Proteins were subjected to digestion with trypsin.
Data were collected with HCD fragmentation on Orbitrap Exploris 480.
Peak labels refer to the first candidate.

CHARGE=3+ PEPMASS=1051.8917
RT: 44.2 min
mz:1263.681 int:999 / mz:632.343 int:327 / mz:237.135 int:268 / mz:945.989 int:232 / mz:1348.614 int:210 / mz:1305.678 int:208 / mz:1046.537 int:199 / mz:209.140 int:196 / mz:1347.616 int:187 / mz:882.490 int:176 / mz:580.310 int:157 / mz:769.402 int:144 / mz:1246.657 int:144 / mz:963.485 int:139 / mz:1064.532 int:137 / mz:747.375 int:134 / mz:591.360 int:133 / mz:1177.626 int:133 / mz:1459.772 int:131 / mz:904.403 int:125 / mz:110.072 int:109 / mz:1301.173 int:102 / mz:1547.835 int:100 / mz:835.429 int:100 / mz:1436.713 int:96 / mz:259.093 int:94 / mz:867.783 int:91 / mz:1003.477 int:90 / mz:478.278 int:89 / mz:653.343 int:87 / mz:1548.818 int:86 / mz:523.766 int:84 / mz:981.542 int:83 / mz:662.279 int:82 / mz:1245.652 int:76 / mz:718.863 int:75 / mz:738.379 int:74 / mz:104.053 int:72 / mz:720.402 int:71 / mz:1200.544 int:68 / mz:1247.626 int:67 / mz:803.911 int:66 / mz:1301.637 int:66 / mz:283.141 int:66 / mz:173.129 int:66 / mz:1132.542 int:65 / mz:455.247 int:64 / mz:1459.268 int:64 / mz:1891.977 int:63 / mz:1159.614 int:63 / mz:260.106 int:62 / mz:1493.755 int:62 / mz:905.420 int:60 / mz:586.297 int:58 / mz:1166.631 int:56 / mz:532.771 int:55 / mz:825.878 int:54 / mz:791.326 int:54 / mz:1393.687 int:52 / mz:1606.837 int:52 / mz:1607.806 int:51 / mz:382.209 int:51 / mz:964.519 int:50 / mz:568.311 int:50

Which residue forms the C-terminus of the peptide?
Lysine, written K.

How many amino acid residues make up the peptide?
31 amino acid residues.

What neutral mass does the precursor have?
3152.653 Da. Working: subtract the proton mass 1.00728 from the m/z, then multiply by 3.

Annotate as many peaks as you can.
104.05 imm(M) | 110.07 imm(H) | 209.14 a2 | 237.14 b2 | 260.11 internal QM | 283.14 internal PNA | 382.21 internal GNIP | 478.28 b5 | 523.77 b11-H2O^2+ | 532.77 b11^2+ | 568.31 y5 | 580.31 b12-H2O^2+ | 591.36 b6 | 632.34 y12^2+ | 653.34 b13^2+ | 718.86 b14^2+ | 720.40 b7 | 738.38 b15-H2O^2+ | 747.38 b15^2+ | 769.40 y7 | 803.91 b16^2+ | 835.43 b8 | 882.49 y8 | 945.99 b19^2+ | 963.49 b10 | 964.52 y9-NH3 | 981.54 y9 | 1046.54 b11-H2O | 1064.53 b11 | 1159.61 b12-H2O | 1166.63 y11 | 1177.63 b12 | 1245.65 y12-H2O | 1246.66 y12-NH3 | 1263.68 y12 | 1305.68 b13 | 1436.71 b14 | 1459.27 y29^2+ | 1459.77 y29^2+ M+1 | 1493.76 b15 | 1547.84 y15 | 1606.84 b16

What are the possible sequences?
HVAGLIEDGATLQMGIGNIPNAVLSNLGNHK [0.99]
Likely co-fragmented peptide: VTMQNLFHDGGFSNTGVSQEVIEHFTEE, charge 3, m/z 1051.48; its peaks: 662.28 y5 | 791.33 y6 | 904.40 y7 | 1003.48 y8 | 1200.54 b11 | 1347.62 b12